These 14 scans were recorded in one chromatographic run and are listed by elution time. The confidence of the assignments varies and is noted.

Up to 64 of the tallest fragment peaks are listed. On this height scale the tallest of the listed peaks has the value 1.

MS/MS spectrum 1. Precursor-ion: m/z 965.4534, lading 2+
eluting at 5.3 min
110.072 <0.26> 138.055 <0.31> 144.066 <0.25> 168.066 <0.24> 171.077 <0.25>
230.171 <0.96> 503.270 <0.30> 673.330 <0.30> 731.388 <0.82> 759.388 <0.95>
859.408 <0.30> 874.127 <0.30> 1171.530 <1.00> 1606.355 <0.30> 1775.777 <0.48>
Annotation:
| m/z | ion |
|---|---|
| 230.171 | tag ion |
| 503.270 | b3 |
| 673.330 | y7 |
| 731.388 | a6 |
| 759.388 | b6 |
| 1171.530 | y13 |
Peptide candidates: {"[TMT6plex]-SGEQGAP[Oxidation]GEAGAP[Oxidation]GPSGSR": 0.35, "another sequence or form": 0.65}

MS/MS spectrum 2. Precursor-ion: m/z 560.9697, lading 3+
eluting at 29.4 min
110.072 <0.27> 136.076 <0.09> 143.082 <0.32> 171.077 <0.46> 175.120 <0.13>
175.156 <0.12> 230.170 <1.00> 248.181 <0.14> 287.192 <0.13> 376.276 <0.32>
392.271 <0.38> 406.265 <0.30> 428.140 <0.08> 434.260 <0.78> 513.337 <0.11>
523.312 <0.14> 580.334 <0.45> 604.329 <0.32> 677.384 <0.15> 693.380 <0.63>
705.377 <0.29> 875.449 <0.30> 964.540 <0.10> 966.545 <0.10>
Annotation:
| m/z | ion |
|---|---|
| 143.082 | internal-P[Oxidation]G-CO |
| 171.077 | internal-P[Oxidation]G |
| 230.170 | tag ion |
| 287.192 | b1 |
| 376.276 | y1 |
| 406.265 | a2 |
| 434.260 | b2 |
| 523.312 | y2 |
| 580.334 | y3 |
| 604.329 | b4 |
| 677.384 | a5 |
| 693.380 | y4 |
| 705.377 | b5 |
| 875.449 | b7 |
Peptide candidates: {"[TMT6plex]-GFP[Oxidation]GTP[Oxidation]GLP[Oxidation]GM[Oxidation]K[TMT6plex]": 0.75, "another sequence or form": 0.25}

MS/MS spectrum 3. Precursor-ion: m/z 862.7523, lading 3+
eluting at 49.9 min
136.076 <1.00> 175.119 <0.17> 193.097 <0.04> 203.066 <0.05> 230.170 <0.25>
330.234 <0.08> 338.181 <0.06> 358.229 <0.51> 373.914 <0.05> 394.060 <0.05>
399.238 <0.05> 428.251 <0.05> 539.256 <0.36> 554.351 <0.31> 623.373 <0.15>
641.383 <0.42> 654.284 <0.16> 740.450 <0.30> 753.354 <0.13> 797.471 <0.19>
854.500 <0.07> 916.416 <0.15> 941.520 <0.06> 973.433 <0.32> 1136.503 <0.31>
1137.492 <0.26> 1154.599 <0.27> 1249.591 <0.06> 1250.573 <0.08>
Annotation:
| m/z | ion |
|---|---|
| 136.076 | imm. Y |
| 175.119 | y1 |
| 203.066 | internal-DS |
| 230.170 | tag ion |
| 330.234 | a1 |
| 338.181 | y2 |
| 358.229 | b1 |
| 539.256 | y4 |
| 554.351 | b3 |
| 623.373 | b4-H2O |
| 641.383 | b4 |
| 654.284 | y5 |
| 740.450 | b5 |
| 753.354 | y6 |
| 797.471 | b6 |
| 854.500 | b7 |
| 916.416 | y7 |
| 941.520 | b8 |
| 973.433 | y8 |
| 1136.503 | y9 |
| 1154.599 | b11-H2O |
| 1249.591 | y10 |
Peptide candidates: {"[TMT6plex]-QPVSVGGSGSSYIYGYVDSNYR at M+2": 0.99}
PTMs: a TMT 6/10/11-plex tag on the N-terminus | Chemical formula: C112[13C]4H171N28[15N]O38 | Monoisotopic mass: 2583.2444 Da | Protein: Proteasome subunit beta (psmb6, O57332) | Position in protein: 146-167 | Order not fixed by the main ion series: P2-V3, G9-Y12, S19-N20

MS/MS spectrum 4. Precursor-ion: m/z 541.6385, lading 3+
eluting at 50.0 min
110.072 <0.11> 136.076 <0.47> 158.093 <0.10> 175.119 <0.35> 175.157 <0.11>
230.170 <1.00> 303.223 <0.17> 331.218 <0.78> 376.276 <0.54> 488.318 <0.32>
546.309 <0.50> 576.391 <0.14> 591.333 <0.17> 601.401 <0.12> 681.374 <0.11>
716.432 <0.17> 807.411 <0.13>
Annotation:
| m/z | ion |
|---|---|
| 136.076 | imm. Y |
| 158.093 | y1-NH3 |
| 175.119 | y1 |
| 230.170 | tag ion |
| 303.223 | a1 |
| 331.218 | b1 |
| 488.318 | y4 |
| 591.333 | b3 |
| 601.401 | y5 |
| 716.432 | y6 |
| 807.411 | b5 |
Peptide candidates: {"[TMT6plex]-TPYTDVDLVTIR at M+1": 0.99}
PTMs: a TMT 6/10/11-plex tag on the N-terminus | Chemical formula: C70[13C]4H121N16[15N]O23 | Monoisotopic mass: 1620.8926 Da | Protein: Isocitrate dehydrogenase [NAD] subunit, mitochondrial (idh3a, Q6NV33) | Position in protein: 134-145 | Order not fixed by the main ion series: P2-Y3, T4-D5, V9-I11

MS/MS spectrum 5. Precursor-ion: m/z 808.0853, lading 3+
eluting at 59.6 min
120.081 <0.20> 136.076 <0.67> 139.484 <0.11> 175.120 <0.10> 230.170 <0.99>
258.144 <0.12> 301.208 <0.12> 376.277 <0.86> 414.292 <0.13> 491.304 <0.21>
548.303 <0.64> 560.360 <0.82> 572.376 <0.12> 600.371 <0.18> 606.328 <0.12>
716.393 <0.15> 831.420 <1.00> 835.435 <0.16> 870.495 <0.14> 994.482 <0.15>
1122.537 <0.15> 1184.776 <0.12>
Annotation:
| m/z | ion |
|---|---|
| 120.081 | imm. F |
| 136.076 | imm. Y |
| 230.170 | tag ion |
| 376.277 | y1 |
| 548.303 | b3 |
| 560.360 | y3 |
| 716.393 | b5 |
| 831.420 | b6 |
| 870.495 | y5 |
| 994.482 | b7 |
| 1122.537 | b8 |
Peptide candidates: {"[TMT6plex]-GFNPADYQTTQVFYPSK[TMT6plex] at M+1": 0.99}
PTMs: a TMT 6/10/11-plex tag on the N-terminus and a TMT 6/10/11-plex tag on K17 | Chemical formula: C107[13C]8H167N23[15N]2O32 | Monoisotopic mass: 2420.2418 Da | Protein: Prolyl endopeptidase isoform X1 (prep, A0AC58I311) | Position in protein: 428-444 | Order not fixed by the main ion series: G1-N3, P4-A5, T9-V12, F13-Y14, P15-S16

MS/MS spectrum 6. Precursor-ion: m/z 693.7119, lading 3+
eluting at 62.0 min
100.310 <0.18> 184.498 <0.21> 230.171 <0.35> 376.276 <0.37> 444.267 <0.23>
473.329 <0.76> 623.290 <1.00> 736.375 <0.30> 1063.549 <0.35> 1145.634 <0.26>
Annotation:
| m/z | ion |
|---|---|
| 230.171 | tag ion |
| 376.276 | y1 |
| 473.329 | y2 |
| 623.290 | b3 |
| 736.375 | b4 |
| 1063.549 | b7 |
Peptide candidates: {"[TMT6plex]-YDDILVDVSGSNPPK[TMT6plex] at M+2": 0.90}
PTMs: a TMT 6/10/11-plex tag on the N-terminus and a TMT 6/10/11-plex tag on K15 | Chemical formula: C87[13C]8H151N19[15N]2O30 | Monoisotopic mass: 2076.1145 Da | Protein: Probable ATP-dependent RNA helicase DDX4 isoform X1 (ddx4, A0AC58GIH0) | Position in protein: 340-354 | Order not fixed by the main ion series: Y1-D3, L5-D7, V8-P13

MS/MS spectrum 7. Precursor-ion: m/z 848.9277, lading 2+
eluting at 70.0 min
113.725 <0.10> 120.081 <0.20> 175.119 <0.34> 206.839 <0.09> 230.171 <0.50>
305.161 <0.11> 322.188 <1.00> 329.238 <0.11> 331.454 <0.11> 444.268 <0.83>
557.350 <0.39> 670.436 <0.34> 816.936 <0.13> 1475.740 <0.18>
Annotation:
| m/z | ion |
|---|---|
| 120.081 | imm. F |
| 175.119 | y1 |
| 230.171 | tag ion |
| 305.161 | y2-NH3 |
| 322.188 | y2 |
| 329.238 | b1 |
| 444.268 | b2 |
| 557.350 | b3 |
| 670.436 | b4 |
Peptide candidates: {"[TMT6plex]-VDILENQAM[Oxidation]DFR at M+1": 0.98}
PTMs: a TMT 6/10/11-plex tag on the N-terminus and oxidation on M9 | Chemical formula: C70[13C]4H119N18[15N]O24S | Monoisotopic mass: 1694.8501 Da | Order not fixed by the main ion series: E5-D10

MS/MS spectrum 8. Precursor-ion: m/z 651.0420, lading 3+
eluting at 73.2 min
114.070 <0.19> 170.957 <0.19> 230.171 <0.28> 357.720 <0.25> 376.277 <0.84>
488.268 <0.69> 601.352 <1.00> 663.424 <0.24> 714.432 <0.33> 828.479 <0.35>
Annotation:
| m/z | ion |
|---|---|
| 230.171 | tag ion |
| 376.277 | y1 |
| 488.268 | b3 |
| 601.352 | b4 |
| 663.424 | y4 |
| 714.432 | b5 |
| 828.479 | b6 |
Peptide candidates: {"[TMT6plex]-SGNIINMASVASSIK[TMT6plex] at M+1": 0.90}
PTMs: a TMT 6/10/11-plex tag on the N-terminus and a TMT 6/10/11-plex tag on K15 | Chemical formula: C78[13C]8H150N20[15N]2O26S | Monoisotopic mass: 1949.1021 Da | Protein: Dehydrogenase/reductase SDR family member 6 (bdh2, Q561X9) | Position in protein: 125-139 | Order not fixed by the main ion series: S1-N3, M7-A11, S12-I14

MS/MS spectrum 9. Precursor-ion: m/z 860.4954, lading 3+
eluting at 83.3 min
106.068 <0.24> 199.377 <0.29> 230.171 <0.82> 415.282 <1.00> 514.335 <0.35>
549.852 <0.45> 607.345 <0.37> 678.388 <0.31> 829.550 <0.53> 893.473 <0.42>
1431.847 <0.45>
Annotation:
| m/z | ion |
|---|---|
| 230.171 | tag ion |
| 415.282 | b3++ |
| 514.335 | b5++ |
| 549.852 | b6++ |
| 607.345 | y3 |
| 678.388 | y4 |
| 829.550 | b3 |
| 893.473 | y6 |
Peptide candidates: {"[TMT6plex]-K[TMT6plex]LEPTALSC[Carbamidomethyl]ILNTAAC[Carbamidomethyl]K[TMT6plex] at M+2": 0.90}
PTMs: a TMT 6/10/11-plex tag on the N-terminus, a TMT 6/10/11-plex tag on K1, carbamidomethylation on C9, carbamidomethylation on C16 and a TMT 6/10/11-plex tag on K17 | Chemical formula: C104[13C]12H200N25[15N]3O32S2 | Monoisotopic mass: 2576.4639 Da | Protein: Peptidyl-prolyl cis-trans isomerase D (ppid, Q6IQL7) | Position in protein: 268-284 | Order not fixed by the main ion series: K1-E3, P4-T5, L7-L11, N12-T13, A15-K17

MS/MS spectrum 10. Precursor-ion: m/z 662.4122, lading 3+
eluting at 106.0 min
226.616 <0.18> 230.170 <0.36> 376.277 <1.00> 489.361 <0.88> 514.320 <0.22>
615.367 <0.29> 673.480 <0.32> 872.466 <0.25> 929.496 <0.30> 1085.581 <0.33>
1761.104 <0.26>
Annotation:
| m/z | ion |
|---|---|
| 230.170 | tag ion |
| 376.277 | y1 |
| 489.361 | y2 |
| 514.320 | b3 |
| 615.367 | b4 |
| 673.480 | y4 |
| 872.466 | b7 |
| 929.496 | b8 |
| 1085.581 | b10 |
Peptide candidates: {"[TMT6plex]-VANTAADGVGIIALLK[TMT6plex] at M+1": 0.99}
PTMs: a TMT 6/10/11-plex tag on the N-terminus and a TMT 6/10/11-plex tag on K16 | Chemical formula: C84[13C]8H160N20[15N]2O25 | Monoisotopic mass: 1983.2134 Da | Protein: ADP-sugar pyrophosphatase (nudt5, Q6IQ66) | Position in protein: 52-67 | Order not fixed by the main ion series: V1-N3, A5-D7, V9-G10, A13-L14

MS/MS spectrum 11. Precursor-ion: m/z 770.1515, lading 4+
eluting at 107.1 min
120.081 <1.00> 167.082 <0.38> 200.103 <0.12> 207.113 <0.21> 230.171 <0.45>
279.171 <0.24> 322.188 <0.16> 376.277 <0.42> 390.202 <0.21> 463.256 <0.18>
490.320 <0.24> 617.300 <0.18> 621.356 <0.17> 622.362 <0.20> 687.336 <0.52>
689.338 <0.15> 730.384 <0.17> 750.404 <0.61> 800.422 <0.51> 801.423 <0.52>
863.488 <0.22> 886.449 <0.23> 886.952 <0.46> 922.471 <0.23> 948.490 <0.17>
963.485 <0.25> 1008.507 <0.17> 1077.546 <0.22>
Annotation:
| m/z | ion |
|---|---|
| 230.171 | tag ion |
| 376.277 | y1 |
| 490.320 | y2 |
| 621.356 | y3 |
| 622.362 | y3 isotope |
| 730.384 | b4 |
| 750.404 | y4 |
| 863.488 | y5 |
| 886.449 | b14++ |
| 886.952 | b14++ isotope |
| 922.471 | y16-H2O++ |
| 963.485 | b16-H2O++ |
Peptide candidates: {"[TMT6plex]-ELEEISERLEEAGGATAAQIEMNK[TMT6plex] at M+1": 0.90}
PTMs: a TMT 6/10/11-plex tag on the N-terminus and a TMT 6/10/11-plex tag on K24 | Chemical formula: C124[13C]8H220N32[15N]2O47S | Monoisotopic mass: 3075.5800 Da | Order not fixed by the main ion series: E1-E4, I5-G14, A15-Q19

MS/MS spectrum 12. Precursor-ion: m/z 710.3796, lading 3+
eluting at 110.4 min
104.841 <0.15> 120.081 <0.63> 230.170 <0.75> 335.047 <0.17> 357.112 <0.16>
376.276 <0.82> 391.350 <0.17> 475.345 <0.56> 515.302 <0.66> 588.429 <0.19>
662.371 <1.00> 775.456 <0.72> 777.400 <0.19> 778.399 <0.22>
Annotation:
| m/z | ion |
|---|---|
| 120.081 | imm. F |
| 230.170 | tag ion |
| 376.276 | y1 |
| 475.345 | y2 |
| 515.302 | b3 |
| 588.429 | y3 |
| 662.371 | b4 |
| 775.456 | b5 |
Peptide candidates: {"[TMT6plex]-DVAFLVEDC[Carbamidomethyl]DFLVK[TMT6plex] at M+1": 0.90}
PTMs: a TMT 6/10/11-plex tag on the N-terminus, carbamidomethylation on C9 and a TMT 6/10/11-plex tag on K14 | Chemical formula: C92[13C]8H156N18[15N]2O28S | Monoisotopic mass: 2127.1328 Da | Order not fixed by the main ion series: D1-A3, V6-F11

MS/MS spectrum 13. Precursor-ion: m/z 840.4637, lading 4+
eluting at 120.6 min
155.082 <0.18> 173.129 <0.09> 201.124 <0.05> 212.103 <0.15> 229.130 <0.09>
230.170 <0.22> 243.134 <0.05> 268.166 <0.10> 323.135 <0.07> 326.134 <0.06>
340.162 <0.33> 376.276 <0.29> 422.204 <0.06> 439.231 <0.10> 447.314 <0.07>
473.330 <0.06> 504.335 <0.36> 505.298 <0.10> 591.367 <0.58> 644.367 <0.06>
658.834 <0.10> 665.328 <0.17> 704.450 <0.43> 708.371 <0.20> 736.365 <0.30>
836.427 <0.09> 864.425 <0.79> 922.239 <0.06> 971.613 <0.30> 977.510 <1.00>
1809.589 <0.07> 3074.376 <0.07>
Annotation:
| m/z | ion |
|---|---|
| 155.082 | internal-PG |
| 173.129 | internal-SI-CO |
| 201.124 | internal-SI |
| 212.103 | internal-PN |
| 230.170 | tag ion |
| 243.134 | internal-LE |
| 268.166 | internal-PGI |
| 340.162 | internal-PNQ |
| 376.276 | y1 |
| 439.231 | internal-PNQV |
| 447.314 | y2 |
| 504.335 | y3 |
| 505.298 | b2 |
| 591.367 | y4 |
| 665.328 | b3 |
| 704.450 | y5 |
| 708.371 | a4 |
| 736.365 | b4 |
| 836.427 | a5 |
| 864.425 | b5 |
| 971.613 | y8 |
| 977.510 | b6 |
Peptide candidates: {"[TMT6plex]-FQC[Carbamidomethyl]AQLPNQVLESISIIDTPGILSGAK[TMT6plex] at M+1": 0.90}
PTMs: a TMT 6/10/11-plex tag on the N-terminus, carbamidomethylation on C3 and a TMT 6/10/11-plex tag on K27 | Chemical formula: C144[13C]8H251N35[15N]2O45S | Monoisotopic mass: 3356.8420 Da | Protein: EH domain-containing protein 2b (ehd2b, Q6P3J7) | Position in protein: 134-160 | Order not fixed by the main ion series: F1-Q2, P7-T19, P20-I22

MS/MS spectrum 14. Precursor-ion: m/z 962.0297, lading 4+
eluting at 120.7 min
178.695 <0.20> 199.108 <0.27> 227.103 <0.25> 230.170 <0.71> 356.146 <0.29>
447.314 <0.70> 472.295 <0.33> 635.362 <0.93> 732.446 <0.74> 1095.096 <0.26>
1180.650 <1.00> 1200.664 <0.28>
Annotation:
| m/z | ion |
|---|---|
| 199.108 | internal-PT |
| 227.103 | internal-PE |
| 230.170 | tag ion |
| 356.146 | internal-PEE |
| 447.314 | y2 |
| 472.295 | b2 |
| 635.362 | b3 |
| 732.446 | y5 |
| 1095.096 | b16++ |
| 1200.664 | y9 |
Peptide candidates: {"[TMT6plex]-EIYPYVIQELRPTLDELGIATPEELGIDK[TMT6plex]A at M+1": 0.60, "another sequence or form": 0.40}

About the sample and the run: Material from Danio rerio was analysed. Sample details: material: testis; time: 21 days exposure. The sample was digested using trypsin. Spectrometer: Q Exactive.